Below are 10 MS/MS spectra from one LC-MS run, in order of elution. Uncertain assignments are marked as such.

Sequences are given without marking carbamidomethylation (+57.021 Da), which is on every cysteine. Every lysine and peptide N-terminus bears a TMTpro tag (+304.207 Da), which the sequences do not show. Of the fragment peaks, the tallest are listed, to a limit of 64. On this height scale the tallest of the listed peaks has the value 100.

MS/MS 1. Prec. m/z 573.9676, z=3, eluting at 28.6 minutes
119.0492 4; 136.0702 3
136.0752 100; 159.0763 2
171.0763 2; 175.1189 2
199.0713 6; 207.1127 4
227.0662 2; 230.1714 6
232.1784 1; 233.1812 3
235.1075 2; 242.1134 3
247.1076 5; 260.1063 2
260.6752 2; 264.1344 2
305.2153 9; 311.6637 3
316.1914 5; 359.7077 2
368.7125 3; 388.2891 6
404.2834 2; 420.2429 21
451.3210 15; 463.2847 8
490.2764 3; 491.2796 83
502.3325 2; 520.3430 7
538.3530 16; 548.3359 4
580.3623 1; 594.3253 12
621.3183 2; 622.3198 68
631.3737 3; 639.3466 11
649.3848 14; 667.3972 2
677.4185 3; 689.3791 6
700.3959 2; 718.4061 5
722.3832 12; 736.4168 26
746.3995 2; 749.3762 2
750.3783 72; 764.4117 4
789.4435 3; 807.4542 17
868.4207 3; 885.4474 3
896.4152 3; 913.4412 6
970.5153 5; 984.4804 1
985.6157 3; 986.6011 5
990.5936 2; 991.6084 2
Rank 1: DAMQYASES[-18.0106]K
Probability: 0.40
Competing matches: DAMQYASE[-18.0106]SK (0.35); DAMQYAS[-18.0106]ESK (0.15)
Precursor neutral mass: 1718.881 Da
Assigned peaks for the first candidate:
451.32  y1
520.34  y2
260.68  y2^2
649.38  y3
736.42  y4
368.71  y4^2
807.45  y5
970.52  y6
420.24  b1
491.28  b2
622.32  b3
750.38  b4
913.44  b5
984.48  b6
502.33  y2-18
631.37  y3-18
316.19  y3-18^2
718.41  y4-18
359.71  y4-18^2
789.44  y5-18
896.42  b5-17
463.28  a2
594.33  a3
722.38  a4
885.45  a5
159.08  int(AS)
171.08  int(ES[-18.0106]-28)
199.07  int(ES[-18.0106])
207.11  int(YA-28)
235.11  int(YA)
260.11  int(MQ)
136.08  immonium Y
305.22  cleaved tag

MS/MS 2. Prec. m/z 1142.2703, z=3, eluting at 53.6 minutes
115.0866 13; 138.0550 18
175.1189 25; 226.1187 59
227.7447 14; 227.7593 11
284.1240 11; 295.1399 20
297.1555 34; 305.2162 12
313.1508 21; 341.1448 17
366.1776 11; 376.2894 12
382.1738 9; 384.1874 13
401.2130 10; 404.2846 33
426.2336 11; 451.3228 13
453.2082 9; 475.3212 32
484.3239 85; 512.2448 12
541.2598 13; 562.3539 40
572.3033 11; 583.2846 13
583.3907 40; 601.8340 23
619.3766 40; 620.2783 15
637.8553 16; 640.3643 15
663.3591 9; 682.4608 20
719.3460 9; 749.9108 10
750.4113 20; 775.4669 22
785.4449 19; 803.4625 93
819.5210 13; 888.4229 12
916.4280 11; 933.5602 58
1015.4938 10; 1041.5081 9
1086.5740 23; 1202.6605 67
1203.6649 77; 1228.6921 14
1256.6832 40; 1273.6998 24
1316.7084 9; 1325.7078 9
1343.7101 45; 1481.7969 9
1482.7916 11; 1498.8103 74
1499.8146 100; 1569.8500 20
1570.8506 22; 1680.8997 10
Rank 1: VASGPSPGEGISPQSAQAPQAPGDNHVVPVLR picked at isotope +1
Probability: 0.85
Competing matches: another sequence or form (0.15)
Precursor neutral mass: 3423.789 Da (M+1 peak); Stretches of unproven order: P5-S6, P7-E9, G10-I11, P13-Q17, P19-Q20, P22-D24, P29-L31
Assigned peaks:
175.12  y1
484.32  y4
583.39  y5
682.46  y6
819.52  y7
933.56  y8
1202.66  y11
601.83  y11^2
1273.70  y12
1498.81  y14
749.91  y14^2
1569.85  y15
404.28  b1
475.32  b2
562.35  b3
619.38  b4
803.46  b6
1086.57  b9
1256.68  b11
1343.71  b12
1481.80  y14-17
1680.90  y16-17
785.44  b6-18
1325.71  b12-18
376.29  a1
775.47  a6
1228.69  a11
226.12  int(PQ)
284.12  int(PGE)
295.14  int(SPQ-18)
297.16  int(QAP)
313.15  int(SPQ)
341.14  int(PGEG)
384.19  int(PQSA)
426.23  int(ISPQ)
512.24  int(PQSAQ)
541.26  int(PGEGIS)
583.28  int(PQSAQA)
620.28  int(PGDNHV)
305.22  cleaved tag
750.41  y14^2 13C
1203.66  y11 13C
1482.79  y14-17 13C
1499.81  y14 13C
1570.85  y15 13C

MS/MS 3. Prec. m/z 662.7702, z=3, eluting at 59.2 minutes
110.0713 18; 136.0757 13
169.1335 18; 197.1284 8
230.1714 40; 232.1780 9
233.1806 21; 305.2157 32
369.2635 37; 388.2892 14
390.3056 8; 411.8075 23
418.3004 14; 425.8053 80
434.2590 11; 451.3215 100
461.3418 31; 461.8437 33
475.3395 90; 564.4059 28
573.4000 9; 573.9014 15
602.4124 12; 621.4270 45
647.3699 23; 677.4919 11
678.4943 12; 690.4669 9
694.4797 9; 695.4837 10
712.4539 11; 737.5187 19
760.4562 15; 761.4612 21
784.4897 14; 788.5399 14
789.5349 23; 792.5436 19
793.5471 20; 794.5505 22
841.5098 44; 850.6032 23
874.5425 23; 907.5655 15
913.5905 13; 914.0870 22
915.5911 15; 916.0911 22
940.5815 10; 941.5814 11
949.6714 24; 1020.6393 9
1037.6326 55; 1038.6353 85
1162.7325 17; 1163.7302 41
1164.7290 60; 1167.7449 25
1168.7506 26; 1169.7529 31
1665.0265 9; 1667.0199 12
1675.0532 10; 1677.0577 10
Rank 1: KLVPVGYGIK
Probability: 0.99
Competing matches: nothing close
Precursor neutral mass: 1985.289 Da; Stretches of unproven order: none
Assigned peaks:
451.32  y1
564.41  y2
621.43  y3
784.49  y4
841.51  y5
940.58  y6
1037.63  y7
737.52  b1
369.26  b1^2
850.60  b2
425.81  b2^2
949.67  b3
475.34  b3^2
573.40  b5^2
136.08  immonium Y
305.22  cleaved tag
941.58  y6 13C

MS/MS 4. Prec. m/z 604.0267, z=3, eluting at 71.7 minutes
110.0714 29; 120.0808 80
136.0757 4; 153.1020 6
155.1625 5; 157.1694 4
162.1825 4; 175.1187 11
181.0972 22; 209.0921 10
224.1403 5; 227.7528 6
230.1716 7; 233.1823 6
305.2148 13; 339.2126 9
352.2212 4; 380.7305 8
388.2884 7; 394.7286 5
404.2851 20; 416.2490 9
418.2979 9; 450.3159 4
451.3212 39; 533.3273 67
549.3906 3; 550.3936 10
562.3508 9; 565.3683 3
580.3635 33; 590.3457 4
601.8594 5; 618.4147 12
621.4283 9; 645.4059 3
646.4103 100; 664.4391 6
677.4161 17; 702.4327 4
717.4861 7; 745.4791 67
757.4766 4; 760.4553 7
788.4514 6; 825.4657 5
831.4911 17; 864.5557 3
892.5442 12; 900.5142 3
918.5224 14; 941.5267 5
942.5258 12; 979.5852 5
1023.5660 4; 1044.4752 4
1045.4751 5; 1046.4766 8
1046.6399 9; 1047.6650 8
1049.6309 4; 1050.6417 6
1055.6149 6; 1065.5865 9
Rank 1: VELVFSAT[-18.0106]PEK
Probability: 0.90
Competing matches: nothing close
Precursor neutral mass: 1809.058 Da; Stretches of unproven order: none
Assigned peaks:
451.32  y1
580.36  y2
677.42  y3
339.21  y3^2
760.46  y4
380.73  y4^2
831.49  y5
416.25  y5^2
918.52  y6
1065.59  y7
404.29  b1
533.33  b2
646.41  b3
745.48  b4
892.54  b5
979.59  b6
562.35  y2-18
900.51  y6-18
618.41  a3
717.49  a4
864.56  a5
153.10  int(T[-18.0106]P-28)
181.10  int(T[-18.0106]P)
120.08  immonium F
305.21  cleaved tag

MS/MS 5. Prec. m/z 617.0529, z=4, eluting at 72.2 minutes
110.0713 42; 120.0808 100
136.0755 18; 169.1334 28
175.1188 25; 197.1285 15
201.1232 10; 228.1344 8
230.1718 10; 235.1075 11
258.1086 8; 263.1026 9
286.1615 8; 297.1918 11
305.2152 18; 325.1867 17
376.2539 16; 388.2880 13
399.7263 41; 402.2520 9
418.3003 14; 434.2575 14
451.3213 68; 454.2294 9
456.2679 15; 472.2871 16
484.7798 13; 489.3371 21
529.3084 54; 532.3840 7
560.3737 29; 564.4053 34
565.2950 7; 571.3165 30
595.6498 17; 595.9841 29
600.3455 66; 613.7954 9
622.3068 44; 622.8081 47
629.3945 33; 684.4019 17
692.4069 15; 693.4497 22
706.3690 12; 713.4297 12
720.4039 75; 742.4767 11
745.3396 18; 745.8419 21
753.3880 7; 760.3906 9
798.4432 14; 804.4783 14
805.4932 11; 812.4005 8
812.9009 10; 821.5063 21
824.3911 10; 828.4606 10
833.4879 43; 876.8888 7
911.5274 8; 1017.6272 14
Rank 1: EHINLGCDMDFDIAGPSIR picked at isotope +1
Probability: 0.99
Competing matches: nothing close
Precursor neutral mass: 2464.182 Da (M+1 peak); Stretches of unproven order: C7-D8, M9-D10, P16-I18
Assigned peaks:
175.12  y1
472.29  y4
529.31  y5
600.35  y6
713.43  y7
828.46  y8
434.26  b1
571.32  b2
286.16  b2^2
684.40  b3
798.44  b4
399.73  b4^2
911.53  b5
456.27  b5^2
484.78  b6^2
622.31  b8^2
745.34  b10^2
228.13  y4-17^2
613.80  b8-17^2
201.12  int(SI)
235.11  int(DF-28)
263.10  int(DF)
110.07  immonium H
120.08  immonium F
305.22  cleaved tag
622.81  b8^2 13C
745.84  b10^2 13C

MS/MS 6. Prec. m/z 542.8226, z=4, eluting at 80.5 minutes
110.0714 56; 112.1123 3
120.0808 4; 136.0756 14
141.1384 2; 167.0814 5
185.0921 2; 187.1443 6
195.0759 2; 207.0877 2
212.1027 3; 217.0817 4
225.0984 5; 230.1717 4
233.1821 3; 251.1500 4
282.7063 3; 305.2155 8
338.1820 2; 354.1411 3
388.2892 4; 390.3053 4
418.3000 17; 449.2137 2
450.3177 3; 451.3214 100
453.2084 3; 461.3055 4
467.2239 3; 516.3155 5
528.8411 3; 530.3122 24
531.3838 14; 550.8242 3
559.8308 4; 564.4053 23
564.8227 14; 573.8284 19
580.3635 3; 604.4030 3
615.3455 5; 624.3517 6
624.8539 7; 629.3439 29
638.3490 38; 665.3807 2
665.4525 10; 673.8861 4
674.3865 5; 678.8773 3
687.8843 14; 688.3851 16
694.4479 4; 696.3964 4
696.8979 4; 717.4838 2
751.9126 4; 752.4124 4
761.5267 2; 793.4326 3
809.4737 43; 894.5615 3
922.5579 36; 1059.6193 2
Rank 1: ILYDLHSEVQTLK picked at isotope +1
Probability: 0.99
Competing matches: nothing close
Precursor neutral mass: 2167.261 Da (M+1 peak); Stretches of unproven order: none
Assigned peaks:
451.32  y1
564.41  y2
282.71  y2^2
665.45  y3
418.30  b1
531.38  b2
694.45  b3
809.47  b4
922.56  b5
1059.62  b6
530.31  b6^2
573.83  b7^2
638.35  b8^2
687.88  b9^2
751.91  b10^2
564.82  b7-18^2
629.34  b8-18^2
678.88  b9-18^2
793.43  b11-18^2
390.31  a1
894.56  a5
207.09  int(HS-18)
217.08  int(SE)
225.10  int(HS)
251.15  int(LH)
338.18  int(LHS)
354.14  int(HSE)
453.21  int(DLHS)
467.22  int(LHSE)
110.07  immonium H
136.08  immonium Y
305.22  cleaved tag
688.39  b9^2 13C
752.41  b10^2 13C

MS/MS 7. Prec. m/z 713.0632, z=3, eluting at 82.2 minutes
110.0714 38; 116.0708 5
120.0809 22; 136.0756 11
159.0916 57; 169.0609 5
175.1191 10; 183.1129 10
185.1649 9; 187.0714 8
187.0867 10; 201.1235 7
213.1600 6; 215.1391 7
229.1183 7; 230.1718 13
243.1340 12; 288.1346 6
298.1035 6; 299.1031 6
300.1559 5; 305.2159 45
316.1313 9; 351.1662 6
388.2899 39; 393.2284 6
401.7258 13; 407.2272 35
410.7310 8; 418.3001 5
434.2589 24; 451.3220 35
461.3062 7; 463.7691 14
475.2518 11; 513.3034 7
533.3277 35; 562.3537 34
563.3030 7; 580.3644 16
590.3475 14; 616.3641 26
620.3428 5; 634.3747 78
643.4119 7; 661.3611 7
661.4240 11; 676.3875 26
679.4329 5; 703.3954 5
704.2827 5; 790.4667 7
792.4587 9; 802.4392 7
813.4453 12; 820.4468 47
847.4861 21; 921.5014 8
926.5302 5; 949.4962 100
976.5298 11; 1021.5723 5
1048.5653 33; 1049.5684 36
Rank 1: no peptide assigned
Precursor neutral mass: 2136.168 Da

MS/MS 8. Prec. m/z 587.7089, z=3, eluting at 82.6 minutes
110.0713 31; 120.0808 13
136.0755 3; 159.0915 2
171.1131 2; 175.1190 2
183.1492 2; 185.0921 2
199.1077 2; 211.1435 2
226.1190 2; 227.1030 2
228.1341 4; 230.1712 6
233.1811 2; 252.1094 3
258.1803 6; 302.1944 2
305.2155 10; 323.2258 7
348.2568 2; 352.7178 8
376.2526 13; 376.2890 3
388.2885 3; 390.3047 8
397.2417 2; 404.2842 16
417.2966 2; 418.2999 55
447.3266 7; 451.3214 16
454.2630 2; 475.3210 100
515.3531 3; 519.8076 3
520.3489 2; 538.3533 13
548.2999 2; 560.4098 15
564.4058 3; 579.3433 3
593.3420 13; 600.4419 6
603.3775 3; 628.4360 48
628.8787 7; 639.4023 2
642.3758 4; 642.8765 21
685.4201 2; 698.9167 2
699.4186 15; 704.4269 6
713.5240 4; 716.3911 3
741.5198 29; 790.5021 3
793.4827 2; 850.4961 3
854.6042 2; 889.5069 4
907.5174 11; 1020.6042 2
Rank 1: IPLLIGGAT[-18.0106]TSK
Probability: 0.70
Competing matches: IPLLIGGATT[-18.0106]SK (0.20)
Precursor neutral mass: 1760.105 Da
Assigned peaks for the first candidate:
451.32  y1
538.35  y2
639.40  y3
793.48  y5
397.24  y5^2
850.50  y6
907.52  y7
454.26  y7^2
1020.60  y8
418.30  b1
515.35  b2
628.44  b3
741.52  b4
854.60  b5
704.43  y4-18
352.72  y4-18^2
889.51  y7-18
390.30  a1
600.44  a3
713.52  a4
228.13  int(IGG)
305.22  cleaved tag

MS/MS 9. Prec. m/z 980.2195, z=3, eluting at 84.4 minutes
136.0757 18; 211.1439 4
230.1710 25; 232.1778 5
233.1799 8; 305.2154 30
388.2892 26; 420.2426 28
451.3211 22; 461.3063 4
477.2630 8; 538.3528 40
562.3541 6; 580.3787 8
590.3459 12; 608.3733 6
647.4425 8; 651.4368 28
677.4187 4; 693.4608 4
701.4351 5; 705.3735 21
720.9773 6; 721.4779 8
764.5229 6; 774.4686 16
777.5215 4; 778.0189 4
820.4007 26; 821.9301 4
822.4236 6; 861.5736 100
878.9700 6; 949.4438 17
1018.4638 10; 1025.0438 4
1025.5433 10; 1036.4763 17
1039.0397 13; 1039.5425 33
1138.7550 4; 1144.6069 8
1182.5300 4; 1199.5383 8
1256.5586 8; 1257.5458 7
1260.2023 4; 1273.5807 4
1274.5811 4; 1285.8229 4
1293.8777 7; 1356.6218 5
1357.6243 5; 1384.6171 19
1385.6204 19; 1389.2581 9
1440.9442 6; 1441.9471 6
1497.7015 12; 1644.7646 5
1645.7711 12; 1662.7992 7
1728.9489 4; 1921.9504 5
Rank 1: DGIDDESYGQIFKPIISK picked at isotope +1
Probability: 0.90
Competing matches: nothing close
Precursor neutral mass: 2937.637 Da (M+1 peak); Stretches of unproven order: none
Assigned peaks:
451.32  y1
538.35  y2
651.44  y3
764.52  y4
861.57  y5
1293.88  y6
647.44  y6^2
1440.94  y7
720.98  y7^2
777.52  y8^2
420.24  b1
477.26  b2
590.35  b3
705.37  b4
820.40  b5
949.44  b6
1036.48  b7
1199.54  b8
1256.56  b9
1384.62  b10
1497.70  b11
1644.76  b12
1039.04  b13^2
1018.46  b7-18
562.35  a3
1356.62  a10
211.14  int(PI)
580.38  int(FK)
693.46  int(IFK)
136.08  immonium Y
305.22  cleaved tag
721.48  y7^2 13C
778.02  y8^2 13C
1039.54  b13^2 13C
1357.62  a10 13C
1385.62  b10 13C
1441.95  y7 13C
1645.77  b12 13C

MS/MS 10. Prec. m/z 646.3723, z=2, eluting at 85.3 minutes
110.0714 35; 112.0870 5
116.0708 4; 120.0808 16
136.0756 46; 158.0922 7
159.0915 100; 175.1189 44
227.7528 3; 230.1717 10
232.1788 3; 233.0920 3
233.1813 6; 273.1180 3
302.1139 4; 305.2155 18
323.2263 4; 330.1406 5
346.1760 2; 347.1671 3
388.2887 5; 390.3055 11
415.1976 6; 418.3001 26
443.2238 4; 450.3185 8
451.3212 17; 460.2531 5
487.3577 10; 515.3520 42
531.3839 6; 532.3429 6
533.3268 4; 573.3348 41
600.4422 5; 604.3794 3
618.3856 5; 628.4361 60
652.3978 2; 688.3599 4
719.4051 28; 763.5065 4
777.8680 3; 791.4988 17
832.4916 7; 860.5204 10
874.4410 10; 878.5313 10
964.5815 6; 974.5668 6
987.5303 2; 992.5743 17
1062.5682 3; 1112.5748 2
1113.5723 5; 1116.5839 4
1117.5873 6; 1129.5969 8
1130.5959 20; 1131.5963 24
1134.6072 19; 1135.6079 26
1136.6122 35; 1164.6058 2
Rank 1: IWDILGDR
Probability: 0.99
Competing matches: nothing close
Precursor neutral mass: 1290.730 Da; Stretches of unproven order: G6-D7
Assigned peaks:
175.12  y1
347.17  y3
460.25  y4
573.33  y5
688.36  y6
874.44  y7
418.30  b1
604.38  b2
719.41  b3
832.49  b4
158.09  y1-17
273.12  y2-17
330.14  y3-17
443.22  y4-17
390.31  a1
415.20  int(WDI)
112.09  immonium R-17
159.09  immonium W
305.22  cleaved tag

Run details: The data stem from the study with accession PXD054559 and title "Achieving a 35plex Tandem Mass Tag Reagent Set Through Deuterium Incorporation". The sample material stems from Homo sapiens. Conditions of this sample: material: cells. The proteins underwent trypsin digestion. The fragments were produced by HCD.